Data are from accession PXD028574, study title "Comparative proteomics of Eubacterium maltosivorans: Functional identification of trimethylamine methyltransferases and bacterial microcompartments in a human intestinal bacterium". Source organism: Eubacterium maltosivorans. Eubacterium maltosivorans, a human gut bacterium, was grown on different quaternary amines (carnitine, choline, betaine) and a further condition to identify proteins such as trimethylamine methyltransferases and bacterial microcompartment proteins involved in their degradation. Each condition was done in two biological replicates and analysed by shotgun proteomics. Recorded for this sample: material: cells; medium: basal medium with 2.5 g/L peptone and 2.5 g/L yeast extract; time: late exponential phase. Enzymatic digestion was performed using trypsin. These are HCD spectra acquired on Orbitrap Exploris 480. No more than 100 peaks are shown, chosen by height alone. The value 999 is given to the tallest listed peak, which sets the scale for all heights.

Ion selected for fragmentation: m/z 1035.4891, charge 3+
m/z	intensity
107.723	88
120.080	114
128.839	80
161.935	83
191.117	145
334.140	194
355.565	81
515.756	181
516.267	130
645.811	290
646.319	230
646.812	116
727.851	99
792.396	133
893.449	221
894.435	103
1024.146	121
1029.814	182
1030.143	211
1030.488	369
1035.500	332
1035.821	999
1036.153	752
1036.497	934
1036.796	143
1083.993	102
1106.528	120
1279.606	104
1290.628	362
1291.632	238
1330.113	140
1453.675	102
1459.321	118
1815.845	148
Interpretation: AFDITYLDRNNEQAYPYHTSWGVSTR [60%]
Observed mass: 3103.445 Da
Peak identities:
mz,ion
1290.628,y11+
645.811,y11++
1291.632,y11+ M+1
646.319,y11++ M+1
893.449,y8+
1030.143,p-NH3+++ M+1
334.140,b3+
1029.814,p-NH3+++
515.756,y9++
191.117,a2+
792.396,y7+
1106.528,b18++
120.080,imm F
1453.675,y12+